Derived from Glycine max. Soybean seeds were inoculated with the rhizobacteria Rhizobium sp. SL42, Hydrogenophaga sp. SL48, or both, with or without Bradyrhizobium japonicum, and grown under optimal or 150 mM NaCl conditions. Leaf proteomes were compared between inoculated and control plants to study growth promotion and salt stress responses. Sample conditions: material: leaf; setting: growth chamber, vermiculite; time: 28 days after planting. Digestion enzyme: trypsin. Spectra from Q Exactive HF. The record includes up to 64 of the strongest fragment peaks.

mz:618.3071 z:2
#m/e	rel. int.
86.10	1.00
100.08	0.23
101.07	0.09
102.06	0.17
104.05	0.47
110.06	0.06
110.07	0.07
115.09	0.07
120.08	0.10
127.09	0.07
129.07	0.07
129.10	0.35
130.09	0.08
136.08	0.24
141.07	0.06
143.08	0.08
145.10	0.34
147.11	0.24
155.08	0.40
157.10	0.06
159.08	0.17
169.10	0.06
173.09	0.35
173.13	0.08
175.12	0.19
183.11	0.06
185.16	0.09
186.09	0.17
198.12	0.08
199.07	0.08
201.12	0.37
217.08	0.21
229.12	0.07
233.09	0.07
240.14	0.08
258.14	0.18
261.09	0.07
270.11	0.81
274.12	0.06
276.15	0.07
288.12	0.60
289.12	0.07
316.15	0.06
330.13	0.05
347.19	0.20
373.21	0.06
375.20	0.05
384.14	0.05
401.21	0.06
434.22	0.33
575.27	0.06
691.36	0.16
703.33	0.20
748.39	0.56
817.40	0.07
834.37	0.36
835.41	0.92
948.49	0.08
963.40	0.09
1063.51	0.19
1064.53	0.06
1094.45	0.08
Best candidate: ATDLSGGSISAEK - 0.99
Mods: none
Elemental formula: C50H86N14O22
Calculated mass: 1234.6041 Da
Mass error: -3.6 ppm
Matched intensity: 71%
Order not shown by the fragments: A1-T2, G7-I9
Explained peaks:
- 147.11: y1+
- 276.15: y2+
- 347.19: y3+
- 434.22: y4+
- 691.36: y7+
- 748.39: y8+
- 835.41: y9+
- 948.49: y10+
- 1063.51: y11+
- 173.09: b2+
- 288.12: b3+
- 401.21: b4+
- 129.10: y1-H2O+
- 130.09: y1-NH3+
- 258.14: y2-H2O+
- 817.40: y9-H2O+
- 155.08: b2-H2O+
- 270.11: b3-H2O+
- 145.10: a2+
- 373.21: a4+
- 141.07: SA-H2O internal
- 159.08: SA internal
- 173.13: LS-CO internal
- 183.11: LS-H2O internal
- 199.07: TD-H2O internal
- 201.12: LS internal
- 217.08: TD internal
- 229.12: DL internal
- 289.12: SGGS internal
- 316.15: DLS internal
- 86.10: immonium L/I
- 102.06: immonium E